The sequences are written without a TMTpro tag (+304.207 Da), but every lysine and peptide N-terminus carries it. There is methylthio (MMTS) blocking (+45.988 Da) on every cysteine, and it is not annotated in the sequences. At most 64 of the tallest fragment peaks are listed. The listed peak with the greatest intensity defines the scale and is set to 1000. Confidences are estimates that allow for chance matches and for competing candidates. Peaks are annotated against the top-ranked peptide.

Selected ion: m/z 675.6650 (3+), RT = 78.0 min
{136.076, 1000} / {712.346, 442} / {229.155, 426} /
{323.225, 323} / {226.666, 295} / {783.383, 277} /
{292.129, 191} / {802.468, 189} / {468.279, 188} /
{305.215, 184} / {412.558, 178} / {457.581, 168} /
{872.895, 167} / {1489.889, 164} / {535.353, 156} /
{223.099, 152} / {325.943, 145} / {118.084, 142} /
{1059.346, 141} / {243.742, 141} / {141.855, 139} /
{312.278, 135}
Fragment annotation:
229.155,y2+
468.279,b1+
712.346,b3+
783.383,b4+
292.129,int. YQ
136.076,Y immonium
305.215,tag ion
ID: YEDAYQYQNIFGPL (probable, 85%)
Precursor mass error: -5.9 ppm
Matched intensity: 51%
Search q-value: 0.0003
Measured neutral mass: 2023.973 Da
Termini: one end was not made by the enzyme

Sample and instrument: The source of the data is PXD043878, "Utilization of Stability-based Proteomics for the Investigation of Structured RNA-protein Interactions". Species of origin: Homo sapiens. Recorded for this sample: strain: LNCaP; material: nuclear lysate. Protease for the digest: trypsin. Measured on Orbitrap Exploris 480 (HCD).